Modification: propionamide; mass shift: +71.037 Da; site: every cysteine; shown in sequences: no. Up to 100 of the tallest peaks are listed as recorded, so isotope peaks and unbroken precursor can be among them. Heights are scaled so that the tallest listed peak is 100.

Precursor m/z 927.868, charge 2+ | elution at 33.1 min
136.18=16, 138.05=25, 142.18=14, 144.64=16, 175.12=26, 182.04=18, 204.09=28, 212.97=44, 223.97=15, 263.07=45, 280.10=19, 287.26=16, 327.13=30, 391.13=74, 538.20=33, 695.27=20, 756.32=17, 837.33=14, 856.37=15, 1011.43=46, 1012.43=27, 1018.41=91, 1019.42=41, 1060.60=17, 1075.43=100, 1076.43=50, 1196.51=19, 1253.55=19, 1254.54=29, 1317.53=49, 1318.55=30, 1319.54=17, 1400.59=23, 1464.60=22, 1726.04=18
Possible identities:
  DM(ox)QFGGQGPPEEM(ox)EDR: good
Formula: C74H111N21O31S2
From protein: Podocalyxin (PODXL, F1MLI8)
Observed mass: 1853.721 Da
Order not shown by the fragments: D1-M2, G5-Q7, P9-E11, E12-D15
Matched peaks: 175.12 y1; 263.07 b2; 327.13 b3-CH4SO; 391.13 b3; 538.20 b4; 695.27 y5; 837.33 b8; 1011.43 y9-CH4SO; 1012.43 y9-CH4SO 13C; 1018.41 y8; 1019.42 y8 13C; 1075.43 y9; 1076.43 y9 13C; 1196.51 y11-CH4SO; 1253.55 y12-CH4SO; 1317.53 y12; 1464.60 y13

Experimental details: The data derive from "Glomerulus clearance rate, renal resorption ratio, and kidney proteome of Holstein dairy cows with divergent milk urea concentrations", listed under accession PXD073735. Source organism: Bos taurus. Sample conditions: strain: German Holstein; material: kidney cortex and medulla; medium: total mixed ration, 15% crude protein. Enzyme used for proteolysis: trypsin. Recorded on Q Exactive HF.